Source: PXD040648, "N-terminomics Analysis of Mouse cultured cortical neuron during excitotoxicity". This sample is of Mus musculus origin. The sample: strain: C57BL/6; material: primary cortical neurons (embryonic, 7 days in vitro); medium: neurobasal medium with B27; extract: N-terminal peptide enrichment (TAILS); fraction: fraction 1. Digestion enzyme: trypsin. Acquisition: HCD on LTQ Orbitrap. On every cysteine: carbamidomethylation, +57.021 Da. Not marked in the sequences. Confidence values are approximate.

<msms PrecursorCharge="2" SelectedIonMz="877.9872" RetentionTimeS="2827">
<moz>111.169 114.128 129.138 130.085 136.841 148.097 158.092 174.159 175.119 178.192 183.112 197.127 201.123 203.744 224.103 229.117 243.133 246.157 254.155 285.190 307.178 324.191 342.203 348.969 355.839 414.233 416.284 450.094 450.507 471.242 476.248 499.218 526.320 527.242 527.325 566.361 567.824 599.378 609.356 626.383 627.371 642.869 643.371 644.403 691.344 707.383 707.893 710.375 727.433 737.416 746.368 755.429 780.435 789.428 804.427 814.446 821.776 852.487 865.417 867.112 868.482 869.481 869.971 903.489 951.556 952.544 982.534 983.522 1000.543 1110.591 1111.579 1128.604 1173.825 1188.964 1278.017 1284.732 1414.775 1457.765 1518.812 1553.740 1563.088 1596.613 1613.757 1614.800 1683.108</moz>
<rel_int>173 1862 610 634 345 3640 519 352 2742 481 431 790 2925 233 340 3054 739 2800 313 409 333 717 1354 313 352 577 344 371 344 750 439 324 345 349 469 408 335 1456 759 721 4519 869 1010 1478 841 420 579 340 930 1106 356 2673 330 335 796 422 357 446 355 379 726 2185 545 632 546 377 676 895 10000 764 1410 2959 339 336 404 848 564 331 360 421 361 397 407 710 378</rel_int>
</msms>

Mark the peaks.
175.119: y1, 246.157: y2, 476.248: y4, 691.344: y6, 804.427: y7, 903.489: y8, 1000.543: y9, 1128.604: y10, 1284.732: y11, 642.869: y11²⁺, 707.383: y12²⁺, 229.117: b2, 342.203: b3, 471.242: b4, 627.371: b5, 755.429: b6, 852.487: b7, 951.556: b8, 158.092: y1-NH3, 982.534: y9-H2O, 983.522: y9-NH3, 1110.591: y10-H2O, 1111.579: y10-NH3, 324.191: b3-H2O, 609.356: b5-H2O, 737.416: b6-H2O, 567.824: b10-NH3²⁺, 201.123: a2, 599.378: a5, 727.433: a6, 869.481: parent-NH3²⁺, 197.127: internal PV, 243.133: internal LE, 285.190: internal K(me2)Q, 414.233: internal EK(me2)Q, 643.371: y11²⁺ M+1

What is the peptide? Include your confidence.
* EVLEK(me2)QPVLSQTEAR (prob. 0.90)

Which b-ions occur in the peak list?
b2, b3, b4, b5, b6, b7 and b8.

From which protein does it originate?
Proteasome subunit beta type-4 (Psmb4, P99026), residues 197 to 211.

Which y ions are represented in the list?
y1, y2, y4, y6, y7, y8, y9, y10, y11 and y12.